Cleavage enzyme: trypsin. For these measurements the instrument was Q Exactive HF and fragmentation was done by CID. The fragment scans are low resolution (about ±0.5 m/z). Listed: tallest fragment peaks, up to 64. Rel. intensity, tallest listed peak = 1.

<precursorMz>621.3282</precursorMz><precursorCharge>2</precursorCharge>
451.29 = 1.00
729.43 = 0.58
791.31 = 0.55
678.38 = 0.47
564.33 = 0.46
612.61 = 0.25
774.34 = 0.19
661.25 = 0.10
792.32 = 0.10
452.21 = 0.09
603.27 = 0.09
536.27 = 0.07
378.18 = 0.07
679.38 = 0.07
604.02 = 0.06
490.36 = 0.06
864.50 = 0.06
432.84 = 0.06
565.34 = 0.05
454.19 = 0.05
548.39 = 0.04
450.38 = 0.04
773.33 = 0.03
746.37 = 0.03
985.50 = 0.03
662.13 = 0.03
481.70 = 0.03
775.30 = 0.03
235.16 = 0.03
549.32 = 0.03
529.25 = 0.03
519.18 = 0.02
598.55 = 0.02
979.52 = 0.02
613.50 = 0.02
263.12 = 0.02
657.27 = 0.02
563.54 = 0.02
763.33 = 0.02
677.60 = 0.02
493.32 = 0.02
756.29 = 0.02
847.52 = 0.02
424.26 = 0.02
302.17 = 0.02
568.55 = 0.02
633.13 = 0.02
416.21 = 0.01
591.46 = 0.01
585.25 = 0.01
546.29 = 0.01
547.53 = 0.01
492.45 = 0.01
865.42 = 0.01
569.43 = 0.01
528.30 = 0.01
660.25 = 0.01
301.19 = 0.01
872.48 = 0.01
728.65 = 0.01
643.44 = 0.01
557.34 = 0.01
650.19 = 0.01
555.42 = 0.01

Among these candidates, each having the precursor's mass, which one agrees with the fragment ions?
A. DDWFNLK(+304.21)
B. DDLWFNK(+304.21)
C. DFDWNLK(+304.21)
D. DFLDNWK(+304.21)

Option: C; peptide: DFDWNLK(+304.21).

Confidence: confident
Assignments: 235.16: a2 | 263.12: b2 | 378.18: b3 | 432.84: y4^2+ | 451.29: y1 | 452.21: y1 iso1 | 490.36: y5^2+ | 536.27: a4 | 564.33: y2 or b4 | 612.61: parent-H2O^2+ | 661.25: b5-NH3 or y3-NH3 | 678.38: y3 | 679.38: y3 iso1 | 773.33: b6-H2O | 774.34: b6-NH3 | 775.30: b6-NH3 iso1 | 791.31: b6 | 792.32: b6 iso1 | 864.50: y4 | 865.42: y4 iso1 | 979.52: y5